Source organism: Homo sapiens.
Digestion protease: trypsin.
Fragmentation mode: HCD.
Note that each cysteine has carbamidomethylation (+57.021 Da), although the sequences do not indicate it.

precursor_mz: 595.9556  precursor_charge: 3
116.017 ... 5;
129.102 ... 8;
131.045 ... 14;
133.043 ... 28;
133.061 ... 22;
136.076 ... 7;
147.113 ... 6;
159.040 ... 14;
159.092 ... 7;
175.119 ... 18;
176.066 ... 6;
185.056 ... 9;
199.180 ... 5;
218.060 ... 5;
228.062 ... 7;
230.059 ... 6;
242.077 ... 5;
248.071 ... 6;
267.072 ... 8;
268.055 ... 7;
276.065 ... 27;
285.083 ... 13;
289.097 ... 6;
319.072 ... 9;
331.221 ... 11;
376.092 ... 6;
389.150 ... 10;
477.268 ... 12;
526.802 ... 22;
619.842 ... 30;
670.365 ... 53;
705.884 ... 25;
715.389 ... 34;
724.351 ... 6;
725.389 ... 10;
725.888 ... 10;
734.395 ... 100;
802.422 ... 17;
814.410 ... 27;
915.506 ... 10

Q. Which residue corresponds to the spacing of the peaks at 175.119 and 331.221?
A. Between the peaks lies a gap of 156.102, matching arginine (R), for which the residue mass is 156.101.

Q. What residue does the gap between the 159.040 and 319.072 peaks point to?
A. Spacing 160.032 -> cysteine (C) with carbamidomethylation, residue mass 160.031.

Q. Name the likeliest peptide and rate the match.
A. [+43.0058]-DCGATWVVLGHSERR, confident, 99%

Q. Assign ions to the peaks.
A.
* 734.395 = y13(2+)
* 670.365 = y11(2+)
* 619.842 = y10(2+)
* 133.043 = Imm-C(cam)
* 814.410 = y14(2+)
* 705.884 = y12(2+)
* 526.802 = y9(2+)
* 175.119 = y1
* 159.040 = b1
* 131.045 = a1
* 477.268 = y8(2+)
* 331.221 = y2
* 725.888 = y13-17(2+)
* 725.389 = y13-18(2+)
* 319.072 = b2
* 159.092 = Imm-W
* 724.351 = y6-17
* 376.092 = b3
* 289.097 = int(CGA)
* 218.060 = int(CG)

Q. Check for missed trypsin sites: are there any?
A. The number of missed sites is 1: after R14.